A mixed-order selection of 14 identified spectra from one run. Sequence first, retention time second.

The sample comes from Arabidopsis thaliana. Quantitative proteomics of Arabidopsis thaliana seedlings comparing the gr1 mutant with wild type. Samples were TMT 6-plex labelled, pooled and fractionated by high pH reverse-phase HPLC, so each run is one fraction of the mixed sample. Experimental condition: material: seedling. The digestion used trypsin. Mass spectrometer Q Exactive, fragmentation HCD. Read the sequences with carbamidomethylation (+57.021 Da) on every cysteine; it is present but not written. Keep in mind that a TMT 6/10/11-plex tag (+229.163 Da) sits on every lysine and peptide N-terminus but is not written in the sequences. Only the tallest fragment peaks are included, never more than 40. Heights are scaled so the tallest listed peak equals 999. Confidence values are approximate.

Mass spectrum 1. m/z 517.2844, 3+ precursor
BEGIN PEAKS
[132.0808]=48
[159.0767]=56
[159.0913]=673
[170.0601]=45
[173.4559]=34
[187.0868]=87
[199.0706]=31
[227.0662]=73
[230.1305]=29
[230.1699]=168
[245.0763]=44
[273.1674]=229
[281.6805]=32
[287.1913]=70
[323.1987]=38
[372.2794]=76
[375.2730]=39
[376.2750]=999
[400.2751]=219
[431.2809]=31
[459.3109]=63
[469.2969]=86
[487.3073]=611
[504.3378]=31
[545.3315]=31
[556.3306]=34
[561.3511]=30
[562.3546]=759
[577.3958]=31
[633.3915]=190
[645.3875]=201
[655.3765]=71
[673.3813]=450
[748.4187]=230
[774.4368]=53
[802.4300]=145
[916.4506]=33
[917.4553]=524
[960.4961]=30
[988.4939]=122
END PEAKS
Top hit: GLSWEDAWK [0.99]
Matched peaks:
m/z 376.2750: y1
m/z 562.3546: y2
m/z 281.6805: y2++
m/z 633.3915: y3
m/z 748.4187: y4
m/z 287.1913: b1
m/z 400.2751: b2
m/z 487.3073: b3
m/z 673.3813: b4
m/z 802.4300: b5
m/z 917.4553: b6
m/z 988.4939: b7
m/z 545.3315: y2-NH3
m/z 273.1674: y2-NH3++
m/z 469.2969: b3-H2O
m/z 655.3765: b4-H2O
m/z 372.2794: a2
m/z 459.3109: a3
m/z 645.3875: a4
m/z 774.4368: a5
m/z 960.4961: a7
m/z 227.0662: internal ED-H2O
m/z 245.0763: internal ED
m/z 159.0913: imm(W)
m/z 230.1699: tag ion
RT (min): 31.5

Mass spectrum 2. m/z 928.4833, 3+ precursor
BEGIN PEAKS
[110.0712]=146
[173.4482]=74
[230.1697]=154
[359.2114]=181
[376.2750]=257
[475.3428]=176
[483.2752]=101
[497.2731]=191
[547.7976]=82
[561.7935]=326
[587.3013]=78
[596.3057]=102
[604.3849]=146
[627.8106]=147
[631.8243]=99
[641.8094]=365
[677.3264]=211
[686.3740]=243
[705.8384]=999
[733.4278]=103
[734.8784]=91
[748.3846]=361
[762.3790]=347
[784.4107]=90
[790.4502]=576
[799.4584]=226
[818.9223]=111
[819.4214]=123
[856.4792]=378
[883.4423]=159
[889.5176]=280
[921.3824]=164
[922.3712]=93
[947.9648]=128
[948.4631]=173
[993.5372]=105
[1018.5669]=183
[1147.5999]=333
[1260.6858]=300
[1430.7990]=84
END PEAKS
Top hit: EPMVIGHECAGIIEEVGEEVK [0.99]
Matched peaks:
m/z 376.2750: y1
m/z 475.3428: y2
m/z 604.3849: y3
m/z 733.4278: y4
m/z 790.4502: y5
m/z 889.5176: y6
m/z 1018.5669: y7
m/z 1147.5999: y8
m/z 1260.6858: y9
m/z 1430.7990: y11
m/z 359.2114: b1
m/z 587.3013: b3
m/z 686.3740: b4
m/z 799.4584: b5
m/z 856.4792: b6
m/z 993.5372: b7
m/z 497.2731: b7++
m/z 561.7935: b8++
m/z 641.8094: b9++
m/z 677.3264: b10++
m/z 705.8384: b11++
m/z 762.3790: b12++
m/z 818.9223: b13++
m/z 883.4423: b14++
m/z 947.9648: b15++
m/z 110.0712: imm(H)
m/z 230.1697: tag ion
m/z 819.4214: b13++ isotope
m/z 948.4631: b15++ isotope
RT (min): 31.2

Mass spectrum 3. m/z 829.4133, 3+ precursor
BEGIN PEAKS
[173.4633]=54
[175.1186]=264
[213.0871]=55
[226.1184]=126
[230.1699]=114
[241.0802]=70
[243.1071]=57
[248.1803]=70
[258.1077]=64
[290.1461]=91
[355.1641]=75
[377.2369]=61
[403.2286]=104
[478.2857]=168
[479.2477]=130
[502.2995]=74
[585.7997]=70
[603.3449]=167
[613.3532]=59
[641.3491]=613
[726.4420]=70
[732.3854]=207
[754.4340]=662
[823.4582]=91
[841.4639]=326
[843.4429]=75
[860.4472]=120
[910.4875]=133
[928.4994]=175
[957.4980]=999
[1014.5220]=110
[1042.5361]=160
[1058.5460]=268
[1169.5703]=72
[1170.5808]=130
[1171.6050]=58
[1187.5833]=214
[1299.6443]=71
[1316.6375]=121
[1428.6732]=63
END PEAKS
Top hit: FTYISSNQEETPQETVIDR [0.99]
Matched peaks:
m/z 175.1186: y1
m/z 290.1461: y2
m/z 403.2286: y3
m/z 502.2995: y4
m/z 603.3449: y5
m/z 732.3854: y6
m/z 860.4472: y7
m/z 957.4980: y8
m/z 479.2477: y8++
m/z 1058.5460: y9
m/z 1187.5833: y10
m/z 1316.6375: y11
m/z 377.2369: b1
m/z 478.2857: b2
m/z 641.3491: b3
m/z 754.4340: b4
m/z 841.4639: b5
m/z 928.4994: b6
m/z 1042.5361: b7
m/z 1170.5808: b8
m/z 1299.6443: b9
m/z 1428.6732: b10
m/z 1169.5703: y10-H2O
m/z 823.4582: b5-H2O
m/z 910.4875: b6-H2O
m/z 613.3532: a3
m/z 726.4420: a4
m/z 226.1184: internal PQ
m/z 243.1071: internal NQ
m/z 258.1077: internal QE
m/z 230.1699: tag ion
RT (min): 26.0

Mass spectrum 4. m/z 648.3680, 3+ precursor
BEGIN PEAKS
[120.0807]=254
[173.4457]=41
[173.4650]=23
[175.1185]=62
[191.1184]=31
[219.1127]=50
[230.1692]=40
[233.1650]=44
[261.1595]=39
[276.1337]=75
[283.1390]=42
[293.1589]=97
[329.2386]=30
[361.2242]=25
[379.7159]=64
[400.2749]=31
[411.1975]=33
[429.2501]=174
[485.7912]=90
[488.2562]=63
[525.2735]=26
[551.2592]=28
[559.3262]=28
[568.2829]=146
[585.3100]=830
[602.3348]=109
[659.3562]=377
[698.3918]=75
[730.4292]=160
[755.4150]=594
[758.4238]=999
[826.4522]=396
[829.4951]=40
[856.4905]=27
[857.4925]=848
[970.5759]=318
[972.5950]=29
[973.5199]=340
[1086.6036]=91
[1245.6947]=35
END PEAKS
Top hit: VASDGVVLFAGLPGQQR [0.99]
Matched peaks:
m/z 175.1185: y1
m/z 488.2562: y4
m/z 585.3100: y5
m/z 293.1589: y5++
m/z 698.3918: y6
m/z 755.4150: y7
m/z 826.4522: y8
m/z 973.5199: y9
m/z 1086.6036: y10
m/z 329.2386: b1
m/z 400.2749: b2
m/z 602.3348: b4
m/z 659.3562: b5
m/z 758.4238: b6
m/z 857.4925: b7
m/z 970.5759: b8
m/z 1245.6947: b11
m/z 568.2829: y5-NH3
m/z 730.4292: a6
m/z 829.4951: a7
m/z 191.1184: internal FA-CO
m/z 219.1127: internal FA
m/z 233.1650: internal LF-CO
m/z 261.1595: internal LF
m/z 276.1337: internal FAG
m/z 283.1390: internal PGQ
m/z 411.1975: internal PGQQ
m/z 120.0807: imm(F)
m/z 230.1692: tag ion
RT (min): 31.6

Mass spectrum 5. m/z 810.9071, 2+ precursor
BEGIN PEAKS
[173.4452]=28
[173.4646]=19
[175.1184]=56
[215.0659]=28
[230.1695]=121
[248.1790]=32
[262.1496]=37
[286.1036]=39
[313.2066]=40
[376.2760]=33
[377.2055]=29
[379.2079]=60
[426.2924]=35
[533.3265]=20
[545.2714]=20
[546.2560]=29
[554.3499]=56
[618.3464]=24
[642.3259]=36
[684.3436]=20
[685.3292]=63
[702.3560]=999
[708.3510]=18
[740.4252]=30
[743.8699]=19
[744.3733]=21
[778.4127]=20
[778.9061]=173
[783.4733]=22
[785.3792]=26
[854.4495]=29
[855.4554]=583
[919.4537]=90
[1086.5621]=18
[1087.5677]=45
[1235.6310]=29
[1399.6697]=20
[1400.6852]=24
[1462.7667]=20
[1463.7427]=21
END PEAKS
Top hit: M[+15.9949]LQWDPPEFGR [0.99]
Matched peaks:
m/z 175.1184: y1
m/z 379.2079: y3
m/z 702.3560: y6
m/z 377.2055: b1
m/z 618.3464: b3
m/z 919.4537: b5
m/z 684.3436: y6-H2O
m/z 685.3292: y6-NH3
m/z 426.2924: b2-CH4SO
m/z 554.3499: b3-CH4SO
m/z 740.4252: b4-CH4SO
m/z 855.4554: b5-CH4SO
m/z 778.9061: precursor-CH4SO++
m/z 230.1695: tag ion
RT (min): 29.1

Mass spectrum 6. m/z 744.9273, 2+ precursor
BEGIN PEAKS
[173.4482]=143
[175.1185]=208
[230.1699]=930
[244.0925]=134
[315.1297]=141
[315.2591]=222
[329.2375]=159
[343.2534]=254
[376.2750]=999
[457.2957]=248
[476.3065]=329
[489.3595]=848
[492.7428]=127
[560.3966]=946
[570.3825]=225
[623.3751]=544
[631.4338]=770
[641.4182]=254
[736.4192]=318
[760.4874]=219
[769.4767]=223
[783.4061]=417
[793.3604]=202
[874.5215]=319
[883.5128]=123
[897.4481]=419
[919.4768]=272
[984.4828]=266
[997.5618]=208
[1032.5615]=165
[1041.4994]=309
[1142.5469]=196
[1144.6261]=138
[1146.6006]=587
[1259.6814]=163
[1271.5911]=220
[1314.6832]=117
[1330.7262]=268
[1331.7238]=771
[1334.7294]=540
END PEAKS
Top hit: INLAQNNFLGR [0.99]
Matched peaks:
m/z 175.1185: y1
m/z 919.4768: y8
m/z 1032.5615: y9
m/z 1146.6006: y10
m/z 343.2534: b1
m/z 457.2957: b2
m/z 570.3825: b3
m/z 641.4182: b4
m/z 769.4767: b5
m/z 883.5128: b6
m/z 997.5618: b7
m/z 1144.6261: b8
m/z 315.2591: a1
m/z 736.4192: precursor-NH3++
m/z 230.1699: tag ion
RT (min): 27.6

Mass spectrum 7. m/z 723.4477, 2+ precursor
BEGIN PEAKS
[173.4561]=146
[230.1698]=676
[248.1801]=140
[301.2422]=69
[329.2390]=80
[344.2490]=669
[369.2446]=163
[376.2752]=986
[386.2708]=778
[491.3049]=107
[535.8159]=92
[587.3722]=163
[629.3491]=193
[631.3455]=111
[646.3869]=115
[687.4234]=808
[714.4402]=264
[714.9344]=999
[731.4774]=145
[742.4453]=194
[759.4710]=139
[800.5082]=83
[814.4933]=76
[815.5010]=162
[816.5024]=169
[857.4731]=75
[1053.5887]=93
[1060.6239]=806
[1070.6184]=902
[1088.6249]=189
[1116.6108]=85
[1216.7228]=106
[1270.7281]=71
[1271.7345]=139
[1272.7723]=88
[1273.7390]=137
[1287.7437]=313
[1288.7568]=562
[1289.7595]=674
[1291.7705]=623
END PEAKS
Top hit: RPYIPVDK [0.98]
Matched peaks:
m/z 376.2752: y1
m/z 491.3049: y2
m/z 687.4234: y4
m/z 800.5082: y5
m/z 1060.6239: y7
m/z 386.2708: b1
m/z 646.3869: b3
m/z 759.4710: b4
m/z 1070.6184: b7
m/z 535.8159: b7++
m/z 742.4453: b4-NH3
m/z 1053.5887: b7-NH3
m/z 731.4774: a4
m/z 714.4402: precursor-H2O++
m/z 714.9344: precursor-NH3++
m/z 230.1698: tag ion
RT (min): 19.0

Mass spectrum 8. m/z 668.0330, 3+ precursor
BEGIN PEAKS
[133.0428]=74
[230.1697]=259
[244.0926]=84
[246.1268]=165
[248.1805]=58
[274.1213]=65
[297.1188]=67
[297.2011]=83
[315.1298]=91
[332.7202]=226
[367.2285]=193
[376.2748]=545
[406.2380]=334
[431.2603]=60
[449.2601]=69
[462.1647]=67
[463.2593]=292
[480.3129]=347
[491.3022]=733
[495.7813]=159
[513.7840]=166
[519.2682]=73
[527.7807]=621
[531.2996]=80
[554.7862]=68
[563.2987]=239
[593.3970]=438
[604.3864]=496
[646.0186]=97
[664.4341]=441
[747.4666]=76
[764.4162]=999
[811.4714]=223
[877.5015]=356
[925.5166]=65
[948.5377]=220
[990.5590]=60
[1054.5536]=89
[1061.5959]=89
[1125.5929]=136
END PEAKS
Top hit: HLLAM[+15.9949]NEAICIDK [0.99]
Matched peaks:
m/z 376.2748: y1
m/z 491.3022: y2
m/z 604.3864: y3
m/z 764.4162: y4
m/z 877.5015: y5
m/z 948.5377: y6
m/z 367.2285: b1
m/z 480.3129: b2
m/z 593.3970: b3
m/z 297.2011: b3++
m/z 664.4341: b4
m/z 332.7202: b4++
m/z 811.4714: b5
m/z 406.2380: b5++
m/z 925.5166: b6
m/z 463.2593: b6++
m/z 1054.5536: b7
m/z 527.7807: b7++
m/z 1125.5929: b8
m/z 563.2987: b8++
m/z 747.4666: b5-CH4SO
m/z 990.5590: b7-CH4SO
m/z 519.2682: b7-NH3++
m/z 1061.5959: b8-CH4SO
m/z 554.7862: b8-NH3++
m/z 244.0926: internal NE
m/z 246.1268: internal IC-CO
m/z 274.1213: internal IC
m/z 297.1188: internal NEA-H2O
m/z 315.1298: internal NEA
m/z 462.1647: internal AM[+15.9949]NE
m/z 133.0428: imm(C(cam))
m/z 230.1697: tag ion
RT (min): 23.0

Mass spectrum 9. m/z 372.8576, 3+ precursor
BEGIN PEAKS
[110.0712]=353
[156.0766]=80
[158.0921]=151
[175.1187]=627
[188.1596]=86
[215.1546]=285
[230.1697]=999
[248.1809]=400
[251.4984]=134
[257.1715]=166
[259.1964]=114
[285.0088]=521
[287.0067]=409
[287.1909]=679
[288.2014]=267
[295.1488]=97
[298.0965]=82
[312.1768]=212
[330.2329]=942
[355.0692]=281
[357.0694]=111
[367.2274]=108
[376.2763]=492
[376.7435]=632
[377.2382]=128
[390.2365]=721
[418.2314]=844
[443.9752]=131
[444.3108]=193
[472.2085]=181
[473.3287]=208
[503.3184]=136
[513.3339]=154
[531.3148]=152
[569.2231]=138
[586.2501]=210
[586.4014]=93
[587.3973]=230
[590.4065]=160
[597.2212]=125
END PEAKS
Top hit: GMINCHR [0.99]
Matched peaks:
m/z 175.1187: y1
m/z 312.1768: y2
m/z 472.2085: y3
m/z 586.2501: y4
m/z 287.1909: b1
m/z 418.2314: b2
m/z 531.3148: b3
m/z 158.0921: y1-NH3
m/z 295.1488: y2-NH3
m/z 569.2231: y4-NH3
m/z 259.1964: a1
m/z 390.2365: a2
m/z 503.3184: a3
m/z 110.0712: imm(H)
m/z 230.1697: tag ion
RT (min): 10.8

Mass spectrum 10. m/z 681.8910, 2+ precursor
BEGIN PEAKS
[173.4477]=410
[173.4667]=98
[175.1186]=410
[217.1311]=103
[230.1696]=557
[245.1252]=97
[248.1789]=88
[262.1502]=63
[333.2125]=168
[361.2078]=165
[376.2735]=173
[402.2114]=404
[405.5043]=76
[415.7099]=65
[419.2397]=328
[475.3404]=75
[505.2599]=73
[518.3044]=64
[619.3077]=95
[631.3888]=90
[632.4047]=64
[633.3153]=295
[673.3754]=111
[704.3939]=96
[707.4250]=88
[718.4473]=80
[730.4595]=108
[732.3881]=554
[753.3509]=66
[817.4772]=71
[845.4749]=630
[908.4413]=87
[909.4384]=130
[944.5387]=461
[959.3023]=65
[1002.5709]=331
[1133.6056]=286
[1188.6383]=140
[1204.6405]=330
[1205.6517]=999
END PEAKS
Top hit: MGSQVLVPFR [0.99]
Matched peaks:
m/z 175.1186: y1
m/z 419.2397: y3
m/z 518.3044: y4
m/z 631.3888: y5
m/z 730.4595: y6
m/z 1002.5709: y9
m/z 361.2078: b1
m/z 505.2599: b3
m/z 633.3153: b4
m/z 732.3881: b5
m/z 845.4749: b6
m/z 944.5387: b7
m/z 402.2114: y3-NH3
m/z 333.2125: a1
m/z 704.3939: a5
m/z 817.4772: a6
m/z 673.3754: precursor-NH3++
m/z 217.1311: internal PF-CO
m/z 245.1252: internal PF
m/z 230.1696: tag ion
RT (min): 28.0

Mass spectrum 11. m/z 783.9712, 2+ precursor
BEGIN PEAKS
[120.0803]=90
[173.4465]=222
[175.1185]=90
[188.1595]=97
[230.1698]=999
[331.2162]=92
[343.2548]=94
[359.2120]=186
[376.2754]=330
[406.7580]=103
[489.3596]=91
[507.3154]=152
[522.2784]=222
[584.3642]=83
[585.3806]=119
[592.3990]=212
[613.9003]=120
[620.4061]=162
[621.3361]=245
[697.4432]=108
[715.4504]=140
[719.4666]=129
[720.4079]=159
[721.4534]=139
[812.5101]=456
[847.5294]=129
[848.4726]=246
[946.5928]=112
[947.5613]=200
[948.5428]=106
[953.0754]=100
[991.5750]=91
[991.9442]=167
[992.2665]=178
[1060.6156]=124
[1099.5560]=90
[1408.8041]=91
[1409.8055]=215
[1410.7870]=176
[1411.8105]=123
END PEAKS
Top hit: EYVVQVLMK [0.99]
Matched peaks:
m/z 376.2754: y1
m/z 507.3154: y2
m/z 620.4061: y3
m/z 719.4666: y4
m/z 847.5294: y5
m/z 946.5928: y6
m/z 359.2120: b1
m/z 522.2784: b2
m/z 621.3361: b3
m/z 720.4079: b4
m/z 848.4726: b5
m/z 1060.6156: b7
m/z 331.2162: a1
m/z 230.1698: tag ion
RT (min): 31.8

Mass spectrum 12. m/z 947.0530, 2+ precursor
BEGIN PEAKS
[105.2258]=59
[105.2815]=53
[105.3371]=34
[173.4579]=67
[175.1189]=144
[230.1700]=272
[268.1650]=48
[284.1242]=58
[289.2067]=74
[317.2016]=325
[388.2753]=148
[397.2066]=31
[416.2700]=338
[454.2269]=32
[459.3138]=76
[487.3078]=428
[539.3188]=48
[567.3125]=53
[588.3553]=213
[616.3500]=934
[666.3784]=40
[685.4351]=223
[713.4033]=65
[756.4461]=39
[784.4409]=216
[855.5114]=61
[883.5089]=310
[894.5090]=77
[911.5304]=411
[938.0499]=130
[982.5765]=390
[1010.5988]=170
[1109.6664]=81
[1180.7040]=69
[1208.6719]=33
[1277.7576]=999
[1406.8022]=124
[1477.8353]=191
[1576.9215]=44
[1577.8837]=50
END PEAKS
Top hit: SVAEPAVVPEGLGLVAR [0.99]
Matched peaks:
m/z 175.1189: y1
m/z 685.4351: y7
m/z 911.5304: y9
m/z 1010.5988: y10
m/z 1109.6664: y11
m/z 1180.7040: y12
m/z 1277.7576: y13
m/z 1406.8022: y14
m/z 1477.8353: y15
m/z 317.2016: b1
m/z 416.2700: b2
m/z 487.3078: b3
m/z 616.3500: b4
m/z 713.4033: b5
m/z 784.4409: b6
m/z 883.5089: b7
m/z 982.5765: b8
m/z 1208.6719: b10
m/z 894.5090: y9-NH3
m/z 289.2067: a1
m/z 388.2753: a2
m/z 459.3138: a3
m/z 588.3553: a4
m/z 756.4461: a6
m/z 855.5114: a7
m/z 938.0499: precursor-H2O++
m/z 268.1650: internal PAV
m/z 284.1242: internal PEG
m/z 397.2066: internal VAEP
m/z 454.2269: internal PEGLG
m/z 567.3125: internal PEGLGL
m/z 230.1700: tag ion
RT (min): 29.2

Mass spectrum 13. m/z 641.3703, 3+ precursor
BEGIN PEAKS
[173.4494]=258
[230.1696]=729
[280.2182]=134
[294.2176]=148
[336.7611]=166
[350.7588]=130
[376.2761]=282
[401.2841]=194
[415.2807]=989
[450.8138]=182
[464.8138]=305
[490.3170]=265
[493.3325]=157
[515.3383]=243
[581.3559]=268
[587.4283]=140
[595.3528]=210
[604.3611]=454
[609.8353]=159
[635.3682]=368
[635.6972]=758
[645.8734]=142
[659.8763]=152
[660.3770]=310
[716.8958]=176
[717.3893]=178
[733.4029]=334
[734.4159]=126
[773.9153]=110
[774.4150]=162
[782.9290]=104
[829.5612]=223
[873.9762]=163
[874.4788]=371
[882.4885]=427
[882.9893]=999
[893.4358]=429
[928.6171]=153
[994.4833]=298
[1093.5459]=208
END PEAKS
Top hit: KIEVTCENNK [0.99]
Matched peaks:
m/z 376.2761: y1
m/z 490.3170: y2
m/z 604.3611: y3
m/z 733.4029: y4
m/z 893.4358: y5
m/z 994.4833: y6
m/z 1093.5459: y7
m/z 587.4283: b1
m/z 294.2176: b1++
m/z 350.7588: b2++
m/z 829.5612: b3
m/z 415.2807: b3++
m/z 928.6171: b4
m/z 464.8138: b4++
m/z 515.3383: b5++
m/z 595.3528: b6++
m/z 659.8763: b7++
m/z 716.8958: b8++
m/z 773.9153: b9++
m/z 635.3682: precursor-H2O+++
m/z 635.6972: precursor-NH3+++
m/z 230.1696: tag ion
m/z 774.4150: b9++ isotope
RT (min): 17.0

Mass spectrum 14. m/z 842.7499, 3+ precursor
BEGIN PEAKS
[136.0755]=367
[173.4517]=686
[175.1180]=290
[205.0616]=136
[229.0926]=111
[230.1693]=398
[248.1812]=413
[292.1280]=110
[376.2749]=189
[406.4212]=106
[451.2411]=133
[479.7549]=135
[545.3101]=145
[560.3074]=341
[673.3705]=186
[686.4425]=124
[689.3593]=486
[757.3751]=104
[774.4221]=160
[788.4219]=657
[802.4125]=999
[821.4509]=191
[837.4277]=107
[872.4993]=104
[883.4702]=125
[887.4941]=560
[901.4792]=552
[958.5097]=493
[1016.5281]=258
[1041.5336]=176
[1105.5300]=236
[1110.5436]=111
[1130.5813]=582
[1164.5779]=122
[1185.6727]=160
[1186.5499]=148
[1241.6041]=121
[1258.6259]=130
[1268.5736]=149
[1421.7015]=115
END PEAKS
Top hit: VSEQEVGM[+15.9949]YQNEVVESQGIR [0.99]
Matched peaks:
m/z 175.1180: y1
m/z 560.3074: y5
m/z 689.3593: y6
m/z 788.4219: y7
m/z 887.4941: y8
m/z 1016.5281: y9
m/z 1130.5813: y10
m/z 1258.6259: y11
m/z 1421.7015: y12
m/z 545.3101: b3
m/z 673.3705: b4
m/z 802.4125: b5
m/z 901.4792: b6
m/z 958.5097: b7
m/z 1105.5300: b8
m/z 1241.6041: y11-NH3
m/z 883.4702: b6-H2O
m/z 1041.5336: b8-CH4SO
m/z 205.0616: internal GM[+15.9949]
m/z 292.1280: internal YQ
m/z 136.0755: imm(Y)
m/z 230.1693: tag ion
RT (min): 25.1